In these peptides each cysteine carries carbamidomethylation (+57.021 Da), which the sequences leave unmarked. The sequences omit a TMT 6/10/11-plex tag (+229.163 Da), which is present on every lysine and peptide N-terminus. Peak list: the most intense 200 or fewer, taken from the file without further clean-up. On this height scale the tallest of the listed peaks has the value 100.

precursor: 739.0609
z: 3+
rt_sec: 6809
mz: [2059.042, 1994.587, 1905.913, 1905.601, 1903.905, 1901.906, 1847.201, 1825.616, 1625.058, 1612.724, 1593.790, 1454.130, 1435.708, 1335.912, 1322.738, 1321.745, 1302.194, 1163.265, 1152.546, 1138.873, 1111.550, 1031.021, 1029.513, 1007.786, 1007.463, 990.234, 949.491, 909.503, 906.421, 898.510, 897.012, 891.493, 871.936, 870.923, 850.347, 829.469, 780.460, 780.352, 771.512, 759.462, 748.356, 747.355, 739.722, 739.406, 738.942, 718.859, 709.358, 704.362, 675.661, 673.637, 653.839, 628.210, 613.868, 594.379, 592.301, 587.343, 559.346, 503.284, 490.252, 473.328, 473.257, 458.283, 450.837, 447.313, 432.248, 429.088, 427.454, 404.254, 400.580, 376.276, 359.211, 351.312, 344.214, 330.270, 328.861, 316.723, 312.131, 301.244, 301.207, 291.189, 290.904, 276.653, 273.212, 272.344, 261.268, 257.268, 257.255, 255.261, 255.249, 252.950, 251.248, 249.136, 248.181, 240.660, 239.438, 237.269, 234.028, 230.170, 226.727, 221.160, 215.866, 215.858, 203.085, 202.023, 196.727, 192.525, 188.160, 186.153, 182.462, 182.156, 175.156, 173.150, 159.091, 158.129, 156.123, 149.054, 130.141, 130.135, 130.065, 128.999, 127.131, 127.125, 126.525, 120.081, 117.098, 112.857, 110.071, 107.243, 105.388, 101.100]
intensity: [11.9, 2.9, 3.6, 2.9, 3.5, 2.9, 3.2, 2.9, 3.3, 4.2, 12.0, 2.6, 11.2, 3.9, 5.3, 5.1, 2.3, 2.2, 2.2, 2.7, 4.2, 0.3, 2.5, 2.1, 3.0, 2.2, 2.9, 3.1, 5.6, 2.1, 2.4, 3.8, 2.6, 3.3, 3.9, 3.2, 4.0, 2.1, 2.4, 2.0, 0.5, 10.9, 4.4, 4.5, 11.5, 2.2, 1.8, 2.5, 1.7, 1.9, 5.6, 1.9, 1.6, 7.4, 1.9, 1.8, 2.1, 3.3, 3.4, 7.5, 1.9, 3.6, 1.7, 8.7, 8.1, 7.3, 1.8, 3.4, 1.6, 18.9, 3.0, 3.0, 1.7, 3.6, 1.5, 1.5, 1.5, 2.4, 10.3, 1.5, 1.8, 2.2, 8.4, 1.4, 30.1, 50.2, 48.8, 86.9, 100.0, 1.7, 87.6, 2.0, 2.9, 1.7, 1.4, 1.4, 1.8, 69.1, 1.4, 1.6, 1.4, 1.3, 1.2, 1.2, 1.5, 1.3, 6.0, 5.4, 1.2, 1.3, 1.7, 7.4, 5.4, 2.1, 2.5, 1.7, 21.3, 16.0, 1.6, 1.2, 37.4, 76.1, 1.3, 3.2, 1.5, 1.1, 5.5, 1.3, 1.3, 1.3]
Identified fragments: 376.276: y1 +K, 447.313: y2 +A, 594.379: y3 +F, 780.460: y4 +W, 909.503: y5 +E, 301.207: b1 +A, 432.248: b2 +M, 503.284: b3 +A, 747.355: b5 +ED, 653.839: b8 2+ +KSD, 1435.708: b9 +E, 891.493: y5-H2O, 709.358: b9-H2O 2+, 273.212: a1, 404.254: a2, 120.081: Imm-F, 159.091: Imm-W, 230.170: whole tag, 127.125: tag reporter, 127.131: tag reporter, 130.135: tag reporter, 130.141: tag reporter, 748.356: b5 iso1
Peptide matches: {"AMAEDKSDEWFAK": 0.99}
PTMs: only the fixed ones; Monoisotopic mass: 2214.1599 Da; Share of listed intensity explained: 33%; Protein: Glyoxalase domain-containing protein 4 (A0A3Q2G1X4); Position in protein: 278-290; Neutral mass: 2214.161 Da

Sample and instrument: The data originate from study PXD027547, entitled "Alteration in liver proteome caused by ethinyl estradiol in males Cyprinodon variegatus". Species: Cyprinodon variegatus. Experimental condition: run type: fraction series; material: liver; sex: male; TMT mix: 5 ethinyl estradiol 100 ng/L pools and 5 solvent control (DMSO) pools; time: 7 days exposure. Protease used: trypsin. These spectra were measured on LTQ Orbitrap Elite.